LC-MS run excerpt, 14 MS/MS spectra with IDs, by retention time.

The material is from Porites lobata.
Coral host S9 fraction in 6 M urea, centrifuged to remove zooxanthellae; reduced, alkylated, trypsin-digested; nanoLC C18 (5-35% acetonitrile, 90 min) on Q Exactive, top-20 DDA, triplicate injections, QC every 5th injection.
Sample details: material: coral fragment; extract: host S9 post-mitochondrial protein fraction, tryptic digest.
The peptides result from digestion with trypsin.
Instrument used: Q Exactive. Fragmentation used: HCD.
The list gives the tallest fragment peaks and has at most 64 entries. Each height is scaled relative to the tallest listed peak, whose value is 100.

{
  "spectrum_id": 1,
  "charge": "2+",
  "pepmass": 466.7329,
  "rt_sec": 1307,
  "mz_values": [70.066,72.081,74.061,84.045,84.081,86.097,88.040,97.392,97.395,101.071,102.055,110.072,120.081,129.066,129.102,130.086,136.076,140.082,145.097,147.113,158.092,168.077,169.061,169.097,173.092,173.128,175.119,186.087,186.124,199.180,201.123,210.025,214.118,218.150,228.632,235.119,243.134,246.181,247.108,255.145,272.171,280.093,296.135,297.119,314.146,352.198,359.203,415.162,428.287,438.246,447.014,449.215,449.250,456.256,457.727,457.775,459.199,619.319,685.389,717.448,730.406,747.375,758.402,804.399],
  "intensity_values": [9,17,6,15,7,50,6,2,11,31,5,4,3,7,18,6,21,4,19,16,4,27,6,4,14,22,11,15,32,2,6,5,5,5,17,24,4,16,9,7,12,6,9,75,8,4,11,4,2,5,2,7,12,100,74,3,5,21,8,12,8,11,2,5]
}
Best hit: QGQYPSPR, almost certain
Bond coverage: 7 of 7 | Observed mass: 931.451 Da
Marked peaks:
imm(P)	70.066
imm(Q-NH3)	84.045
a1	101.071
imm(Y)	136.076
a2	158.092
b2-H2O	168.077
b2-NH3	169.061
y1	175.119
b2	186.087
y4²⁺	228.632
y2-NH3	255.145
y2	272.171
b3-H2O	296.135
b3-NH3	297.119
b3	314.146
y3	359.203
y4-H2O	438.246
y4	456.256
prec-H2O²⁺	457.727
b4-H2O	459.199
y5	619.319
y6	747.375
y7	804.399

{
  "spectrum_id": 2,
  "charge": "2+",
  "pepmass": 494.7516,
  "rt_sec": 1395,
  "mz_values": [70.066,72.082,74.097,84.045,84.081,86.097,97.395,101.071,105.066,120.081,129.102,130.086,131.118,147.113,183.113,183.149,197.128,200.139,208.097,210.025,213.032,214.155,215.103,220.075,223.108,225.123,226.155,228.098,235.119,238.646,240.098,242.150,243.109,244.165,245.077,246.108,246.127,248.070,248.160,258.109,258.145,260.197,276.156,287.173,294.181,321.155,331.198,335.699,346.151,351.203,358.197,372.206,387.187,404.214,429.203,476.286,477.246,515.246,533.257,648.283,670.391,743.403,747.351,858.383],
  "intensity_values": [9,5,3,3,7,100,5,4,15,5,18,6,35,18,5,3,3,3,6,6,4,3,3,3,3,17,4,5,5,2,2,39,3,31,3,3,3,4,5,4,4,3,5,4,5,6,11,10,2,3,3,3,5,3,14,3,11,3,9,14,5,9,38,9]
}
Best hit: LQVDEQEK, almost certain
Bond coverage: 6 of 7 | Observed mass: 987.489 Da
Marked peaks:
imm(V)	72.082
imm(E-H2O)	84.045
imm(K-NH3)	84.081
imm(L/I)	86.097
imm(Q)	101.071
y1-H2O	129.102
y1-NH3	130.086
y1	147.113
a2	214.155
internal-VD	215.103
b2-NH3	225.123
internal-EQ-H2O	240.098
b2	242.150
internal-DE	245.077
internal-EQ	258.109
y2-H2O	258.145
y2	276.156
y3-NH3	387.187
y3	404.214
y7-H2O²⁺	429.203
y4-H2O	515.246
y4	533.257
y5	648.283
y6	747.351
y7-NH3	858.383

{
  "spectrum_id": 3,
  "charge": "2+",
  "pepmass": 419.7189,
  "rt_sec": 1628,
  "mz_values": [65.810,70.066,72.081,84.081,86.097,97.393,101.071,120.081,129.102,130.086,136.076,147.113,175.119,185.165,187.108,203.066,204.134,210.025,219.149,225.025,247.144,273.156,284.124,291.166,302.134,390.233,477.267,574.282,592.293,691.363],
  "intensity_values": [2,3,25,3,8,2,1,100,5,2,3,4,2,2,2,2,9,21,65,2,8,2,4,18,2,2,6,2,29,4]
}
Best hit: FVDSVSGK, almost certain
Bond coverage: 7 of 7 | Observed mass: 837.423 Da
Marked peaks:
imm(V)	72.081
imm(K-NH3)	84.081
imm(F)	120.081
y1-H2O	129.102
y1-NH3	130.086
y1	147.113
y2-NH3	187.108
internal-DS	203.066
y2	204.134
a2	219.149
b2	247.144
y3-H2O	273.156
internal-VDS-H2O	284.124
y3	291.166
internal-VDS	302.134
y4	390.233
y5	477.267
y6-H2O	574.282
y6	592.293
y7	691.363

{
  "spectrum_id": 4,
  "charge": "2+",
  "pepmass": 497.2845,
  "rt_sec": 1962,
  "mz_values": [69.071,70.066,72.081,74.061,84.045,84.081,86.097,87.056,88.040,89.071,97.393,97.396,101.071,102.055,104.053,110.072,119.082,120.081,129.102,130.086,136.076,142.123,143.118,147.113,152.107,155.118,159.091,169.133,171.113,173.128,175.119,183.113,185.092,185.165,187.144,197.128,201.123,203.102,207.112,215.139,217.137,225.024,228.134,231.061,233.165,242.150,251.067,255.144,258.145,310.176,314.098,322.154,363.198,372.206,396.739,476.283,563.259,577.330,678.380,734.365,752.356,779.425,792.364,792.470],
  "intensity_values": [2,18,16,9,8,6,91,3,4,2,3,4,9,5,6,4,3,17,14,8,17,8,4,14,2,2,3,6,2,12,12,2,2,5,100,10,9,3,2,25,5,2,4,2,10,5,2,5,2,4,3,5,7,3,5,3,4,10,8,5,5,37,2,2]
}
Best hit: TITTTISTR, almost certain
Bond coverage: 6 of 8 | Observed mass: 992.554 Da
Marked peaks:
a1	74.061
imm(L/I)	86.097
internal-IS-CO	173.128
y1	175.119
internal-IS-H2O	183.113
internal-TT-H2O	185.092
a2	187.144
b2-H2O	197.128
internal-IS	201.123
internal-TT	203.102
b2	215.139
y3	363.198
y4	476.283
y5	577.330
y6	678.380
y7	779.425

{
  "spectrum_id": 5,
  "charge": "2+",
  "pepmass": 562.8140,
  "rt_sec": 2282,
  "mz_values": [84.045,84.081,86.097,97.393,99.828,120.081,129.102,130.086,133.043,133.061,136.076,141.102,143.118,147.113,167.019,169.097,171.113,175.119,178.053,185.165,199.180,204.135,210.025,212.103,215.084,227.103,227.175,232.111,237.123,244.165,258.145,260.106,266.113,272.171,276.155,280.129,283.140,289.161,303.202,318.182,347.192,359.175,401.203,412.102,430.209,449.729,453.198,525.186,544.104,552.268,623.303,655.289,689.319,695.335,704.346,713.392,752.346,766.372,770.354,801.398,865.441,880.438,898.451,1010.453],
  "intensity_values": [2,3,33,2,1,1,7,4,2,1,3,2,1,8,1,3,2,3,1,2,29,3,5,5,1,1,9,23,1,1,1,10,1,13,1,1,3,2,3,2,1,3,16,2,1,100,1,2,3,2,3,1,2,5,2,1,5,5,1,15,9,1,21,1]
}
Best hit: IIPPEEVAEK, almost certain
Bond coverage: 6 of 9 | Observed mass: 1123.613 Da
Marked peaks:
imm(E-H2O)	84.045
imm(K-NH3)	84.081
imm(L/I)	86.097
y1-H2O	129.102
y1-NH3	130.086
internal-VA-CO	143.118
y1	147.113
internal-VA	171.113
a2	199.180
internal-PE	227.103
b2	227.175
y2-H2O	258.145
y2	276.155
y3	347.192
y7²⁺	401.203
y8²⁺	449.729
internal-PPEE	453.198
internal-PPEEV	552.268
internal-PPEEVA	623.303
internal-PEEVAE	655.289
y6	704.346
y7	801.398
y8-H2O	880.438
y8	898.451

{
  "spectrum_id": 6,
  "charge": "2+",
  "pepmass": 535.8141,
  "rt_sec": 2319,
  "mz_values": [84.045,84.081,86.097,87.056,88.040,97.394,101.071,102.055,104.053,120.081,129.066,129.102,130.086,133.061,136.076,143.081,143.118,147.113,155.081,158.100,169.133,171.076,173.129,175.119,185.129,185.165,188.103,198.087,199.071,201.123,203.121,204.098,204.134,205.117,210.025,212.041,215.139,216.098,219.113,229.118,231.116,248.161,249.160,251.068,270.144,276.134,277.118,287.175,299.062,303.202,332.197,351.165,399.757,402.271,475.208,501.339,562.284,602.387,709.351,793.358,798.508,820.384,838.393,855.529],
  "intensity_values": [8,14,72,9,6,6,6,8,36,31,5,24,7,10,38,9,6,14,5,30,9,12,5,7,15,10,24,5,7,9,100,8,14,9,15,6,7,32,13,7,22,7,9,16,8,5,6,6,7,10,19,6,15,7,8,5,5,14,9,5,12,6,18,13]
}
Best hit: NTGPVTVVVGK, almost certain
Bond coverage: 8 of 10 | Observed mass: 1069.614 Da
Marked peaks:
imm(K-NH3)	84.081
a1	87.056
y1-H2O	129.102
y1-NH3	130.086
y1	147.113
a2	188.103
b2-H2O	198.087
b2-NH3	199.071
y2	204.134
b2	216.098
y3	303.202
y8²⁺	399.757
y4	402.271
y5	501.339
y6	602.387
y8	798.508
y9	855.529

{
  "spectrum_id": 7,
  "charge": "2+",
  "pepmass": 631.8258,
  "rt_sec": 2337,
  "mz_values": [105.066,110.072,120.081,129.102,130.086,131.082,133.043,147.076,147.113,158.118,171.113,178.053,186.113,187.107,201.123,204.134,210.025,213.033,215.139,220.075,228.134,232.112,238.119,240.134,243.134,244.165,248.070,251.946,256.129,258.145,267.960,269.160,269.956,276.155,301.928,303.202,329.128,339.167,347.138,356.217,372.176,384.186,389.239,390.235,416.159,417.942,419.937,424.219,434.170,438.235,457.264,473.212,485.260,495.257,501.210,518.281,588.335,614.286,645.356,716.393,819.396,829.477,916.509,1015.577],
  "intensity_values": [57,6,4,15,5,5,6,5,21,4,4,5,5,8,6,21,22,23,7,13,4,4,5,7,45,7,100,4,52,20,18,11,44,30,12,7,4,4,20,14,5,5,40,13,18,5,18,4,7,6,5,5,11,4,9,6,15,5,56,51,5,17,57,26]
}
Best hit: SC(cam)VSLAGPTSVGK, almost certain
Bond coverage: 10 of 12 | Observed mass: 1261.637 Da
Marked peaks:
y1-H2O	129.102
y1-NH3	130.086
imm(C(cam))	133.043
y1	147.113
y2-NH3	187.107
internal-SL	201.123
y2	204.134
a2	220.075
internal-GPT-H2O	238.119
b2	248.070
internal-GPT	256.129
y3	303.202
b3-H2O	329.128
b3	347.138
y4	390.235
b4-H2O	416.159
b4	434.170
y6	588.335
y7	645.356
y8	716.393
y9	829.477
y10	916.509
y11	1015.577

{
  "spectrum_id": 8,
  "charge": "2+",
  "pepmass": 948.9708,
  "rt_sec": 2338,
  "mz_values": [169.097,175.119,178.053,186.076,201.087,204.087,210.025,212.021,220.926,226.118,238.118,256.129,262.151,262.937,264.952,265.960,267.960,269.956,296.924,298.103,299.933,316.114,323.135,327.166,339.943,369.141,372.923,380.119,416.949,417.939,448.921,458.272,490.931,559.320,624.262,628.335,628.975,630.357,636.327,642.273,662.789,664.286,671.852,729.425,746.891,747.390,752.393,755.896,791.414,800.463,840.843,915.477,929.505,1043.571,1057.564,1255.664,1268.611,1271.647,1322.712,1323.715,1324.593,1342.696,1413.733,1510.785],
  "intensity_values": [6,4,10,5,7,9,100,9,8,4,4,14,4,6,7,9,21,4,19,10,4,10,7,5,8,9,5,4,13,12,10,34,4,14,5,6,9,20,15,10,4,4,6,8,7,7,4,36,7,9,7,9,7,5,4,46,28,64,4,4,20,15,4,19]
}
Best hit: EGEAPASPTQEAVATPVSR, almost certain
Bond coverage: 14 of 18 | Observed mass: 1895.927 Da
Marked peaks:
y1	175.119
internal-PAS-H2O	238.118
internal-PAS	256.129
y2	262.151
b3-H2O	298.103
b3	316.114
internal-PTQ	327.166
b4-H2O	369.141
y4	458.272
y5	559.320
b7-H2O	624.262
y12²⁺	628.335
y6	630.357
b7	642.273
y13²⁺	671.852
y7	729.425
y15-H2O²⁺	746.891
y15-NH3²⁺	747.390
y15²⁺	755.896
y16²⁺	791.414
y8	800.463
y9	929.505
y10	1057.564
y12	1255.664
y13	1342.696
y14	1413.733
y15	1510.785

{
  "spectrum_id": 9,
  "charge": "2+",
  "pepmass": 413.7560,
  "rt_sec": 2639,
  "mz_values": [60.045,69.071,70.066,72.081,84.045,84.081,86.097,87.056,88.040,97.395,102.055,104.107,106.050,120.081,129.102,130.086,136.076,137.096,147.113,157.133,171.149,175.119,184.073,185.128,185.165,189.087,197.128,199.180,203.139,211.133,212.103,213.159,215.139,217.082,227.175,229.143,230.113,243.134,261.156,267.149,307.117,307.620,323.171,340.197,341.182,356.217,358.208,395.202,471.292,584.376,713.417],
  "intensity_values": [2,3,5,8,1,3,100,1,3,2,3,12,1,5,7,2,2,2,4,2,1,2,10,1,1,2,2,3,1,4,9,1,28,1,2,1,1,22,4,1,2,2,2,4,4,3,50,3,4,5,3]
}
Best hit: IELIPNK, almost certain
Bond coverage: 6 of 6 | Observed mass: 825.497 Da
Marked peaks:
imm(P)	70.066
imm(E-H2O)	84.045
imm(K-NH3)	84.081
imm(L/I)	86.097
imm(N)	87.056
imm(E)	102.055
y1-H2O	129.102
y1-NH3	130.086
y1	147.113
internal-LI-CO	199.180
internal-PN	212.103
a2	215.139
internal-LI	227.175
b2	243.134
y2	261.156
y3-H2O	340.197
y3-NH3	341.182
b3	356.217
y3	358.208
y4	471.292
y5	584.376
y6	713.417

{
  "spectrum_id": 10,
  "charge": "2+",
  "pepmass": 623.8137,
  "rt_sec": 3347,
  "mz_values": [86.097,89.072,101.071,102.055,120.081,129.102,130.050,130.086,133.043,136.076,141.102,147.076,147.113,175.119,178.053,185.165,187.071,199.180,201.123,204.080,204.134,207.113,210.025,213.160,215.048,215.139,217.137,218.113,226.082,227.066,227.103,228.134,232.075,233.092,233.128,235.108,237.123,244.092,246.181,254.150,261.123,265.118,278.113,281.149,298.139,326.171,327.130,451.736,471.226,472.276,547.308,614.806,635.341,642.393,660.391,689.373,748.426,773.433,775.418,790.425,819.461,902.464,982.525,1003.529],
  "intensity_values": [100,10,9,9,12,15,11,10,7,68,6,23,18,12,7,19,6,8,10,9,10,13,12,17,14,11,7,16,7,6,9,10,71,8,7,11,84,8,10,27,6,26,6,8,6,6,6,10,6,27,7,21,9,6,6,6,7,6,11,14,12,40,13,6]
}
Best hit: QDVEDLESALK, almost certain
Bond coverage: 5 of 10 | Observed mass: 1245.613 Da
Marked peaks:
imm(L/I)	86.097
a1	101.071
imm(E)	102.055
y1-H2O	129.102
y1-NH3	130.086
y1	147.113
b2-H2O	226.082
b2-NH3	227.066
b2	244.092
y5	547.308
prec-H2O²⁺	614.806
y6	660.391
y7	775.418
y9	1003.529

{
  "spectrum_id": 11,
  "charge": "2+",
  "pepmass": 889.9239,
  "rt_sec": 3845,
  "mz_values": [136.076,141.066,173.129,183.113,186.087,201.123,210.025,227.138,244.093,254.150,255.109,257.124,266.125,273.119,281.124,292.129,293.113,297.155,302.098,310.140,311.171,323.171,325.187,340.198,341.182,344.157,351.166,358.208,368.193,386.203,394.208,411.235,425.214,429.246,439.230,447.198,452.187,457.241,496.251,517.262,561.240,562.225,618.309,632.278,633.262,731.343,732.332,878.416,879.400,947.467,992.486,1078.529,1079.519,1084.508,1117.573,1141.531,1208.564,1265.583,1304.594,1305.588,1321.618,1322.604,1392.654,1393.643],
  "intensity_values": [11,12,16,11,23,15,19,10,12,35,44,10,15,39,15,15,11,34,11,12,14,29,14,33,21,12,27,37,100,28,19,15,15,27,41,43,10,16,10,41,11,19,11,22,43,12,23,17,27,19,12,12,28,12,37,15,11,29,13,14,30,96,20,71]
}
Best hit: GGASLAGGESLFVANHQY selected as M+1, highly likely
Bond coverage: 11 of 17 | Observed mass: 1777.833 Da (M+1 peak)
Marked peaks:
imm(Y)	136.076
b3	186.087
internal-GGE	244.093
b4-H2O	255.109
b4	273.119
y2-H2O	292.129
y2-NH3	293.113
y2	310.140
a5	358.208
b5-H2O	368.193
b5	386.203
a6	429.246
b6-H2O	439.230
y3	447.198
b6	457.241
b7-H2O	496.251
y4	561.240
y5	632.278
y6	731.343
y7	878.416
y9	1078.529
y12-NH3	1304.594
y12-NH3 13C	1305.588
y12	1321.618
y13	1392.654

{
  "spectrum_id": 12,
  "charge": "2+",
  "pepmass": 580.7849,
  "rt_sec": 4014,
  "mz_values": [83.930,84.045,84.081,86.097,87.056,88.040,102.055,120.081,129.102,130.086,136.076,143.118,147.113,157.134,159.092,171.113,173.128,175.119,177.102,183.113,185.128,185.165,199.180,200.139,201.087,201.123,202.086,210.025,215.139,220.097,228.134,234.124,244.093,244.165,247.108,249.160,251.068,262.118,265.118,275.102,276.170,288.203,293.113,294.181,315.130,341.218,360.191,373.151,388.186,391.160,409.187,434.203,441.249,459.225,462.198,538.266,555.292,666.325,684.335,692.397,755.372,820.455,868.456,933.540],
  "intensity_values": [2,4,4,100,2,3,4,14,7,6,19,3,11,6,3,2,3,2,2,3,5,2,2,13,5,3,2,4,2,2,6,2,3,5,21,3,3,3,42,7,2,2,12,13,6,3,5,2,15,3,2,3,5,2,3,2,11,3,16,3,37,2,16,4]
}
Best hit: EYLAENFFK, almost certain
Bond coverage: 7 of 8 | Observed mass: 1159.555 Da
Marked peaks:
imm(E-H2O)	84.045
imm(K-NH3)	84.081
imm(L/I)	86.097
imm(N)	87.056
a1	102.055
imm(F)	120.081
y1-H2O	129.102
y1-NH3	130.086
imm(Y)	136.076
y1	147.113
internal-LA-CO	157.134
internal-LA	185.128
internal-AE	201.087
internal-NF-CO	234.124
internal-EN	244.093
internal-NF	262.118
a2	265.118
b2-H2O	275.102
y2-H2O	276.170
b2	293.113
y2	294.181
internal-AEN	315.130
internal-ENF-H2O	373.151
b3-H2O	388.186
internal-ENF	391.160
internal-NFF	409.187
y3	441.249
b4-H2O	459.225
internal-AENF	462.198
y4-NH3	538.266
y4	555.292
y5-H2O	666.325
y5	684.335
y6	755.372
y7	868.456

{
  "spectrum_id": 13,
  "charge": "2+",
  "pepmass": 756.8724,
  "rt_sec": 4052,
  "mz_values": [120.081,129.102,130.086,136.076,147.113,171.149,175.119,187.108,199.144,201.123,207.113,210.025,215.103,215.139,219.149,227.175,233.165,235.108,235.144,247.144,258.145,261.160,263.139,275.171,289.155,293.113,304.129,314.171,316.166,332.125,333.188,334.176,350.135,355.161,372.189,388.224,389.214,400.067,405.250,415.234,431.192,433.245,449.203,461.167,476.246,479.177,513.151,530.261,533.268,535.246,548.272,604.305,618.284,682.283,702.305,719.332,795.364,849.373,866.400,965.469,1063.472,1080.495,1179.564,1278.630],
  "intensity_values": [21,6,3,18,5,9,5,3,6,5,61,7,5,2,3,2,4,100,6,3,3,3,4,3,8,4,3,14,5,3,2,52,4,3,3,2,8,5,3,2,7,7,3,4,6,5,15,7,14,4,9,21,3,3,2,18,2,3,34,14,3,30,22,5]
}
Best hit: SFVVDVFDAGSNQK, almost certain
Bond coverage: 12 of 13 | Observed mass: 1511.730 Da
Marked peaks:
imm(F)	120.081
y1-H2O	129.102
y1-NH3	130.086
y1	147.113
internal-VV-CO	171.149
internal-VD-CO	187.108
internal-VV	199.144
a2	207.113
internal-VD	215.103
internal-FV-CO	219.149
b2	235.108
internal-FV	247.144
y2-NH3	258.145
y2	275.171
internal-VVD	314.171
b3-H2O	316.166
b3	334.176
y3-NH3	372.189
y3	389.214
a4	405.250
b4-H2O	415.234
b4	433.245
y4	476.246
b5-H2O	530.261
y5	533.268
b5	548.272
y6	604.305
y7-NH3	702.305
y7	719.332
y8-NH3	849.373
y8	866.400
y9	965.469
y10-NH3	1063.472
y10	1080.495
y11	1179.564
y12	1278.630

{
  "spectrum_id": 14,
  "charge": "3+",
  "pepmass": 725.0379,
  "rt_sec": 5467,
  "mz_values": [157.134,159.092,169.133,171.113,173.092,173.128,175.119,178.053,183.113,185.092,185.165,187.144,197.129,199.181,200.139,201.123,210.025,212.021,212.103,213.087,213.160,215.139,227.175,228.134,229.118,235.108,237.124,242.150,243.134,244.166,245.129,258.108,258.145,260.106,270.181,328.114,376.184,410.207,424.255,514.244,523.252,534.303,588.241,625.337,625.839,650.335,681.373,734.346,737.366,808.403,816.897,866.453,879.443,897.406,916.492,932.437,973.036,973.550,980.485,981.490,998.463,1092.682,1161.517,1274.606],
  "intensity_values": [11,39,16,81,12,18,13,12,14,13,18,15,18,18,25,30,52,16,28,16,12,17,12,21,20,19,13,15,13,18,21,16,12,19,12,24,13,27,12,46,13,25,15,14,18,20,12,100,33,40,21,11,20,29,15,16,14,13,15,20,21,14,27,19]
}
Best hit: AVVTAGTWILYTYPNFNDK, almost certain
Bond coverage: 9 of 18 | Observed mass: 2172.092 Da
Marked peaks:
imm(W)	159.092
b2	171.113
b3	270.181
y3	376.184
b5-H2O	424.255
y4	523.252
internal-PNFND	588.241
y6	734.346
y7	897.406
y8	998.463
y9	1161.517
y10	1274.606